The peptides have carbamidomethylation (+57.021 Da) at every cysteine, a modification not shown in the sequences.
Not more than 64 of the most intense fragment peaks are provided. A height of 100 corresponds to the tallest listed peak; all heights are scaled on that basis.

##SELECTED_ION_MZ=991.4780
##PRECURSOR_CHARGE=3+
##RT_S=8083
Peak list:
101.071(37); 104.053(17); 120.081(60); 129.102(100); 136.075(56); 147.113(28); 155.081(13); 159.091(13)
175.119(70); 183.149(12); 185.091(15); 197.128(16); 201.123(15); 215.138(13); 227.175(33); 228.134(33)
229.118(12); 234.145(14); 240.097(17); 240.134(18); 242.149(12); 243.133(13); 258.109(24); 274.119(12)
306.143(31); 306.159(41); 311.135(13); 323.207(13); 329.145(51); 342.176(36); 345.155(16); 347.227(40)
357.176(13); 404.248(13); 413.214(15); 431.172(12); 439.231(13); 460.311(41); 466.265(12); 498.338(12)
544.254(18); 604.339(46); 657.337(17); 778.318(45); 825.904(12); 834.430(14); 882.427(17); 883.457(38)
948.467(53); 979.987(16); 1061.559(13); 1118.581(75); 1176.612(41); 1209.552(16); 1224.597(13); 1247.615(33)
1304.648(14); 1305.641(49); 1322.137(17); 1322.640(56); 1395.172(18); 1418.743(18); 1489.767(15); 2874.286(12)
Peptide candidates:
- INNAMIFSSYVVEQ(+0.98)QEGLNTESQTLR (45%)
- INNAMIFSSYVVEQQ(+0.98)EGLNTESQTLR (35%)
- INNAMIFSSYVVEQQEGLNTESQTLR via the M+1 peak (10%)
Taxon: Homo sapiens
Fragment ions for the first candidate:
m/z 1118.581: y10
m/z 175.119: y1
m/z 120.081: Imm-F
m/z 1322.640: b12-NH3
m/z 136.075: Imm-Y
m/z 948.467: y8
m/z 604.339: y5
m/z 101.071: Imm-Q
m/z 342.176: b3
m/z 228.134: b2
m/z 1247.615: y11
m/z 544.254: b5
m/z 657.337: b6
m/z 104.053: Imm-M
m/z 413.214: b4
m/z 834.430: y7
m/z 1061.559: y9
m/z 431.172: int NNAM

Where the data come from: The analysed material came from Homo sapiens. Recorded for this sample: method: strong cation exchange fractionation; extract: strong cation exchange peptide fraction; fraction: SCX fraction 5. The digestion used trypsin. Dissociation method: HCD.